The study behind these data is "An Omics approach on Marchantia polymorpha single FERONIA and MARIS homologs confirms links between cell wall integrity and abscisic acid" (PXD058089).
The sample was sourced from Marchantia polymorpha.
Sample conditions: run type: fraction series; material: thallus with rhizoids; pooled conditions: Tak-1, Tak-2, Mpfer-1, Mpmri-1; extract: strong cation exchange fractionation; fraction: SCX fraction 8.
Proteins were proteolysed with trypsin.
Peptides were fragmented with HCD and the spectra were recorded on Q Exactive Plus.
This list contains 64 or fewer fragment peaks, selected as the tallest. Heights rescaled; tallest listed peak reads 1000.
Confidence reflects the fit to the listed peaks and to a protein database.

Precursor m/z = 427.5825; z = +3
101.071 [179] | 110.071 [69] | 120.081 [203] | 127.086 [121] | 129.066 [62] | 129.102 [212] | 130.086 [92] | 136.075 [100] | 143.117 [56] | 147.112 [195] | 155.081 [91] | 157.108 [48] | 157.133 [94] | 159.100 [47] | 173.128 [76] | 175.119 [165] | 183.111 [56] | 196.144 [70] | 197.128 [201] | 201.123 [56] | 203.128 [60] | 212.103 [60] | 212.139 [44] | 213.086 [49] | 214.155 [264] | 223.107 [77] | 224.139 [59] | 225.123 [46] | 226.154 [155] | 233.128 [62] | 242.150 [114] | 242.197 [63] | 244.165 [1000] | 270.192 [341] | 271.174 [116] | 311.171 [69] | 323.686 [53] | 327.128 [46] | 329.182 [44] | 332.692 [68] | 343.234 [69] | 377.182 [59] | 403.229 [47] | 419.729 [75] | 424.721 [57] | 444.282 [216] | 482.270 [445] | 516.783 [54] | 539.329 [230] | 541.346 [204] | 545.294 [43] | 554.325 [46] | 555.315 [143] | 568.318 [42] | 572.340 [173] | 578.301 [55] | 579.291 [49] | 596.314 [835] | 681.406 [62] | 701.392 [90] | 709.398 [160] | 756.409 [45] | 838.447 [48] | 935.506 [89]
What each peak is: Imm-Q = 101.071; b2-NH3++ = 127.086; y1-H2O = 129.102; y1-NH3 = 130.086; y1 = 147.112; int(TV-CO) = 173.128; b3-H2O++ = 175.119; int(TV-H2O) = 183.111; int(VP) = 197.128; int(TV) = 201.123; int(PD) = 213.086; int(LQ-CO) = 214.155; y2-H2O = 226.154; b4-NH3++ = 233.128; int(LQ) = 242.150; a2 = 242.197; y2 = 244.165; b2 = 270.192; int(QTV-H2O) = 311.171; int(PDN) = 327.128; int(QTV) = 329.182; y3 = 343.234; y4 = 444.282; b4 = 482.270; y5-H2O = 554.325; y5-NH3 = 555.315; a5 = 568.318; y5 = 572.340; b5-H2O = 578.301; b5-NH3 = 579.291; b5 = 596.314; a6 = 681.406; b6 = 709.398
Candidate sequences: {"RLPDNLQTVPK": 0.65, "RIPDNLQTVPK": 0.30}